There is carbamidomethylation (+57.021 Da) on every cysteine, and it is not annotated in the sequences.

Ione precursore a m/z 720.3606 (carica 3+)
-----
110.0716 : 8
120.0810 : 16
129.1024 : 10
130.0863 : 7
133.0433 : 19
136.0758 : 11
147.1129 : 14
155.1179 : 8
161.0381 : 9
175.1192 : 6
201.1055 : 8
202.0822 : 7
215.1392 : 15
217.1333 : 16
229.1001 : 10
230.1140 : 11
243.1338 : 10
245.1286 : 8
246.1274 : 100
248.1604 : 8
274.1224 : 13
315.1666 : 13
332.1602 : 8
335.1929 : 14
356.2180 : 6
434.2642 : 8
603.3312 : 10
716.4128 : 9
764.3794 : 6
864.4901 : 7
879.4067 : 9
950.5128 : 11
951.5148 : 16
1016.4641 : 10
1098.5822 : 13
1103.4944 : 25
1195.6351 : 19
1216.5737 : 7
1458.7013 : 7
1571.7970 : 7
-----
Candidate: CINSLLELLSHDNTDVSTK
Probability correct: 99%
PTMs: only the fixed ones; Theoretical neutral mass: 2158.0576 Da; Observed mass: 2158.060 Da; Residues the ladder does not order: C1-I2, N3-L5, E7-L8, N13-D15
Peak identities: imm. H at 110.0716; y(1)-H2O at 129.1024; y(1)-NH3 at 130.0863; a(1) at 133.0433; y(1) at 147.1129; internal-NS at 202.0822; internal-LE-CO at 215.1392; internal-LE at 243.1338; a(2) at 246.1274; y(2) at 248.1604; b(2) at 274.1224; internal-INS at 315.1666; y(3) at 335.1929; internal-LLE at 356.2180; y(4) at 434.2642; y(7) at 764.3794; y(8) at 879.4067; y(9) at 1016.4641; y(10) at 1103.4944; y(11) at 1216.5737; y(13) at 1458.7013; y(14) at 1571.7970

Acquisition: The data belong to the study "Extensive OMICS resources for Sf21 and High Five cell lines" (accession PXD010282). The study's record names Spodoptera frugiperda and Trichoplusia ni. Recorded for this sample: strain: Sf21; material: cells; extract: tryptic peptides, high pH reversed-phase prefractionated; method: MaxQuant Andromeda peak list, HCD FTMS. The proteins underwent trypsin digestion. Note that fragments of known charge are reported as if singly charged.